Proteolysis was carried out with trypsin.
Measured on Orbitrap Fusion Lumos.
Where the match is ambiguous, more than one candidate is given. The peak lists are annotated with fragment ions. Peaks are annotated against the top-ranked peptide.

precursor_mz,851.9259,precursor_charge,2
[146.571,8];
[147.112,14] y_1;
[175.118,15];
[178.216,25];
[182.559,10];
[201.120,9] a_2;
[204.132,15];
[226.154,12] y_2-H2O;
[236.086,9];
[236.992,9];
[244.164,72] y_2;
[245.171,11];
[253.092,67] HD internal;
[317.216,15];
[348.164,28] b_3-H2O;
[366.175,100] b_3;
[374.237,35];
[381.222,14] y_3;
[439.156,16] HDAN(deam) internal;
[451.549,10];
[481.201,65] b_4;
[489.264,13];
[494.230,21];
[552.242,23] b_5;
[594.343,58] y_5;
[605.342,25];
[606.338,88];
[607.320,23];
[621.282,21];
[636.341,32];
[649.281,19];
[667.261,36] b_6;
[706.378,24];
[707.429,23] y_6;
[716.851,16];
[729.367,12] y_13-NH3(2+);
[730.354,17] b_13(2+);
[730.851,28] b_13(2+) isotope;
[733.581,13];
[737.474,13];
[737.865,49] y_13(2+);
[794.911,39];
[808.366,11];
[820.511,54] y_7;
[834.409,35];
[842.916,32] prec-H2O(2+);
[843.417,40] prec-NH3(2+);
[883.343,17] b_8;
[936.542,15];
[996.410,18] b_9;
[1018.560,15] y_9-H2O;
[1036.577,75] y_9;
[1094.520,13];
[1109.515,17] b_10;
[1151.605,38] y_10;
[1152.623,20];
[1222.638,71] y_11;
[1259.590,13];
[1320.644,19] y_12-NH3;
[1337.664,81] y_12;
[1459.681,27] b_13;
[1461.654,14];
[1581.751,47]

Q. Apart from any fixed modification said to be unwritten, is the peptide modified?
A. Yes: deamidation on N6.

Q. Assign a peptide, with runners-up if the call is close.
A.
1. DLHDAN(deam)TDLIGRHPK (firm)

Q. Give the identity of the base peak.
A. The identity of the m/z 366.175 peak is b_3: the first 3 residues (DLH), charge 1+.

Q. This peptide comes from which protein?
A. Monocarboxylate transporter 1 (SLC16A1, P53985), residues 225 to 239.